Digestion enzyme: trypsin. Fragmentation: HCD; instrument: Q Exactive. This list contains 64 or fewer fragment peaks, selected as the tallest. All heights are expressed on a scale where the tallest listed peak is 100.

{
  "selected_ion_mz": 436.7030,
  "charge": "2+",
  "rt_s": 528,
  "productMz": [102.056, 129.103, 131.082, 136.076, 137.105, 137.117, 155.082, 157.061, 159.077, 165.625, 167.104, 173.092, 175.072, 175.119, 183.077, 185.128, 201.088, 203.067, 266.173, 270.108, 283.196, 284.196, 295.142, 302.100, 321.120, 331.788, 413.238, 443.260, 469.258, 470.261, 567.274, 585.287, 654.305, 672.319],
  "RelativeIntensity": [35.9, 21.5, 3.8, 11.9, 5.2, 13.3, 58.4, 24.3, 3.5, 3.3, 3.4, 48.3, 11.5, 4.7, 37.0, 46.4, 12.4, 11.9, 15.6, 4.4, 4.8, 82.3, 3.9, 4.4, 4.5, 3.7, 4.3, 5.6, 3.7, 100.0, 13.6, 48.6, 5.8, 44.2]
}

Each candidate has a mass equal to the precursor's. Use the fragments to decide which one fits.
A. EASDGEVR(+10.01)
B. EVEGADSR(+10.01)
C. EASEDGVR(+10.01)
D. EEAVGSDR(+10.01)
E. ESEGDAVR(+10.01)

Option A.

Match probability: 99%
Fragment annotation: a1 (102.056), int. AS-CO (131.082), int. AS (159.077), a2 (173.092), int. SD-CO (175.072), b2-H2O (183.077), y1 (185.128), b2 (201.088), int. SD (203.067), b3-H2O (270.108), y2 (284.196), int. DGE (302.100), y3 (413.238), y4 (470.261), y5-H2O (567.274), y5 (585.287), y6-H2O (654.305), y6 (672.319)